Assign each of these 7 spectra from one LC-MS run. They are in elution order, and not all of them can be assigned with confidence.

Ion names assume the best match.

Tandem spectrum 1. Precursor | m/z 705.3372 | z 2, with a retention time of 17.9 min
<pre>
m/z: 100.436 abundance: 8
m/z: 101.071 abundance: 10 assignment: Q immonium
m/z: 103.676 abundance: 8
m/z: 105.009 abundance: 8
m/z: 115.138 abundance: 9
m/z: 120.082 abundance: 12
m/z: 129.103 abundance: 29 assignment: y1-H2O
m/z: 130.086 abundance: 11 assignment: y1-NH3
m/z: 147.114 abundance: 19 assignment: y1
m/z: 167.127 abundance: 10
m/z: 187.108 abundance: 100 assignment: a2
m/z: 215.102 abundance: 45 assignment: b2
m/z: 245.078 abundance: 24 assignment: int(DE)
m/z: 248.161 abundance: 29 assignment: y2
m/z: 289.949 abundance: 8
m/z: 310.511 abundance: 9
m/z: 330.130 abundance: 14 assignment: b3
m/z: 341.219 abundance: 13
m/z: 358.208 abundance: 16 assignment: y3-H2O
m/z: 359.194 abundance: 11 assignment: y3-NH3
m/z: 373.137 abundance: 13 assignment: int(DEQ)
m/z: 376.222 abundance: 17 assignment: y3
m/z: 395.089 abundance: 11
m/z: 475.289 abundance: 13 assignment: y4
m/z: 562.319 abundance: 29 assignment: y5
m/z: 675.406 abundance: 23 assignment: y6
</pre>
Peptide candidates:
* DVDEQM[+15.9949]LSVQTK isolated at M+1 (very strong)

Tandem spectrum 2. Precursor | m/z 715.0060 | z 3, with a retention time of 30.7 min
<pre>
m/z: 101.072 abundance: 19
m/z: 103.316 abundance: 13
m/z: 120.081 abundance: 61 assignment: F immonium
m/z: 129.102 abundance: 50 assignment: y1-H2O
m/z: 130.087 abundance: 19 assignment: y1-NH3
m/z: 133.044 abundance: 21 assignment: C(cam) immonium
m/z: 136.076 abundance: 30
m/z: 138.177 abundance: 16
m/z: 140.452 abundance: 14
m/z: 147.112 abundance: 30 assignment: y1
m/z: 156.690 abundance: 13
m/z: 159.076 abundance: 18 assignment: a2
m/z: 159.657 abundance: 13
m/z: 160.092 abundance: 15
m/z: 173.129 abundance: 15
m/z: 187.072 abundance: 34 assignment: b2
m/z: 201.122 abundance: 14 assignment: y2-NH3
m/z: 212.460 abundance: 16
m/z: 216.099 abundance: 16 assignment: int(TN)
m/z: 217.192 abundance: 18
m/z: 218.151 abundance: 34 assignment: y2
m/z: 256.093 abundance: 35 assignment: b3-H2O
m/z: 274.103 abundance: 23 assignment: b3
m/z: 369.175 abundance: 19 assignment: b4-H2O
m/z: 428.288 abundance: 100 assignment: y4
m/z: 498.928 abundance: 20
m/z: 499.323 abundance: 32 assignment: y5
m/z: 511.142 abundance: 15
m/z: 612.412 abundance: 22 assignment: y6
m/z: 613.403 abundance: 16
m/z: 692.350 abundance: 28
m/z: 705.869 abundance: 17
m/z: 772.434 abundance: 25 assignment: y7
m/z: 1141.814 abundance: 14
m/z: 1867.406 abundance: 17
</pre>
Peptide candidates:
* GESIFSNASC[+57.0215]TTNC[+57.0215]LAPLAK isolated at M+2 (strong)

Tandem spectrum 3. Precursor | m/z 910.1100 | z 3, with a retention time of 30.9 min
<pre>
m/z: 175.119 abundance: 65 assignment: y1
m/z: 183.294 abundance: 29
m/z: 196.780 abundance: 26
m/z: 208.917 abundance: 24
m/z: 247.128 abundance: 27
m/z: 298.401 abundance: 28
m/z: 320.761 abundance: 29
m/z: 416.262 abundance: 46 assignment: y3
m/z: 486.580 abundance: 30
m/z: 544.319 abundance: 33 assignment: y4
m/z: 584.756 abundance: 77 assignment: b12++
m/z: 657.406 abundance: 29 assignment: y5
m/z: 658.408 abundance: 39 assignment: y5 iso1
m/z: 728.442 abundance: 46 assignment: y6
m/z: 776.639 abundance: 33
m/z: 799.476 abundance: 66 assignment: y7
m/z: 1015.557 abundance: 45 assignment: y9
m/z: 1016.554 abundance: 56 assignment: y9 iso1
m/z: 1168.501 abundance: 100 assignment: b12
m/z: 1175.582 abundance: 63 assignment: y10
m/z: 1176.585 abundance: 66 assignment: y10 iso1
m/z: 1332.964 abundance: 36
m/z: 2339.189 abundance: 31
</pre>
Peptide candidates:
* VAAETHGC[+57.0215]VGADIASLC[+57.0215]TDAALQQIR isolated at M+1 (strong)

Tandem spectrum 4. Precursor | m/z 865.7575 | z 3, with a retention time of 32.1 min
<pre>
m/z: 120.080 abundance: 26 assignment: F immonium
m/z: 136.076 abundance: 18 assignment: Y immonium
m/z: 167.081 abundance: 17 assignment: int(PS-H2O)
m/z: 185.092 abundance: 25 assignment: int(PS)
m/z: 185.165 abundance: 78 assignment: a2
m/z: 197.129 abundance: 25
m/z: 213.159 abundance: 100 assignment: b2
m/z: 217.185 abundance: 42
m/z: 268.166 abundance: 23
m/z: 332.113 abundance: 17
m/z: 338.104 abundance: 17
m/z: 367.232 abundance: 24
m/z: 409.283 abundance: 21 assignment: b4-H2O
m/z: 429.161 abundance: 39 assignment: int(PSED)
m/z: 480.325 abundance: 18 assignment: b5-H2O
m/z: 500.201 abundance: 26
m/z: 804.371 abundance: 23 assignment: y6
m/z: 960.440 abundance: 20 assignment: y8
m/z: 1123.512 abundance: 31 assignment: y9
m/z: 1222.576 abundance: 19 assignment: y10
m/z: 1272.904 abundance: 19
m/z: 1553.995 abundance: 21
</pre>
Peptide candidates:
* VIITAPSEDAPMFVYGVNHENYK isolated at M+1 (weak)

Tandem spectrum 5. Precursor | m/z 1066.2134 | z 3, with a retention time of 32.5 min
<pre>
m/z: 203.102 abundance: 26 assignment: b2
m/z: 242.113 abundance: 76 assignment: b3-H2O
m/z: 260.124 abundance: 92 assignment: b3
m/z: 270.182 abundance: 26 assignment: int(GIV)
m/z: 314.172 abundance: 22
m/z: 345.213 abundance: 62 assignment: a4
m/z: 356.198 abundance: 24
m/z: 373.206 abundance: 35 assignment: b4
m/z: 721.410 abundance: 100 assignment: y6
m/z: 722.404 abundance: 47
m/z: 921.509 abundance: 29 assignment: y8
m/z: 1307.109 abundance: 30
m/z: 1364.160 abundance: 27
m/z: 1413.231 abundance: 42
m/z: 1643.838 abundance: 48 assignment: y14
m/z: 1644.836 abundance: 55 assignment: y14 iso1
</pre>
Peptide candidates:
* TTGIVLDSGDGVTHTVPIYEGYSLPHAIQR (weak)

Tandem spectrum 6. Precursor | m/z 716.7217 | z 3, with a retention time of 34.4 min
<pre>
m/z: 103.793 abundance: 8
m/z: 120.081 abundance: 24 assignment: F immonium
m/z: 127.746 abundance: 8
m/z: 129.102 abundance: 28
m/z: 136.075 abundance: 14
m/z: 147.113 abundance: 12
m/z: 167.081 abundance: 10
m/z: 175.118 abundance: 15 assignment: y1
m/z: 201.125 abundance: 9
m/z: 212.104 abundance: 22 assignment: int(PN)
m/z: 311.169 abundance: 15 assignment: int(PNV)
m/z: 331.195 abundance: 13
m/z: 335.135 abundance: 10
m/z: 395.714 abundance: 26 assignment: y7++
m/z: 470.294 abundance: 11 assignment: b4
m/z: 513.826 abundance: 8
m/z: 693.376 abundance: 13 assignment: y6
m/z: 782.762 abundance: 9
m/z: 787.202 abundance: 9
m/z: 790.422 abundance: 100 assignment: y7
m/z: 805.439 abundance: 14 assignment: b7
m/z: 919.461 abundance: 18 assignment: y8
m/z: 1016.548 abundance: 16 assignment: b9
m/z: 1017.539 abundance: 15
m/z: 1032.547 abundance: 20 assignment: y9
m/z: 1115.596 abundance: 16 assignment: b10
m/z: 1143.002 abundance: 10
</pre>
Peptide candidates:
* VKLESFTPNVIEPSFGLNR isolated at M+1 (strong)

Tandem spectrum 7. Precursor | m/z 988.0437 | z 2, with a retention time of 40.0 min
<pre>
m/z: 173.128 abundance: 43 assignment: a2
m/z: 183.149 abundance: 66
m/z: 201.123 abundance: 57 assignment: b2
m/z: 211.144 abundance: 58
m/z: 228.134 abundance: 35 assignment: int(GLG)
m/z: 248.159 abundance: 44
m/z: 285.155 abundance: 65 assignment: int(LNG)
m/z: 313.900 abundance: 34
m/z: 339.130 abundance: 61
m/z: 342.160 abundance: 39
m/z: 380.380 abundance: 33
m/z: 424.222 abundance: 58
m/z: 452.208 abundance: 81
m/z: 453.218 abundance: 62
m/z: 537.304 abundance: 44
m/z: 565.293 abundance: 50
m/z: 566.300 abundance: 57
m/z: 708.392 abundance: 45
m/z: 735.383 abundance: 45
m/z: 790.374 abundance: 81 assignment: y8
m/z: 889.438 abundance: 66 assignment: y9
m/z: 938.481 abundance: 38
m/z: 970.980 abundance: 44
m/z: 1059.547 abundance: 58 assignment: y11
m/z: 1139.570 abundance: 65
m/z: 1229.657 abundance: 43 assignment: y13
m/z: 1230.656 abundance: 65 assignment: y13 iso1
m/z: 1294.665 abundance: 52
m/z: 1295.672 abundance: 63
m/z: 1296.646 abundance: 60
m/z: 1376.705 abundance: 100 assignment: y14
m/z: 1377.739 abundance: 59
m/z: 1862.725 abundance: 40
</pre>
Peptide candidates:
* TVLNGIFGLGIVGAGTNNTR isolated at M+1 (strong)

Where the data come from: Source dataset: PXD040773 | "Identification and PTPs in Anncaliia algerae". The specimen is from Anncaliia algerae. Experimental condition: material: purified polar tubes from germinated spores; extract: total extract: 2.5% SDS with 100 mM DTT. Enzyme used for proteolysis: trypsin. Instrument: Q Exactive HF; fragmentation: HCD.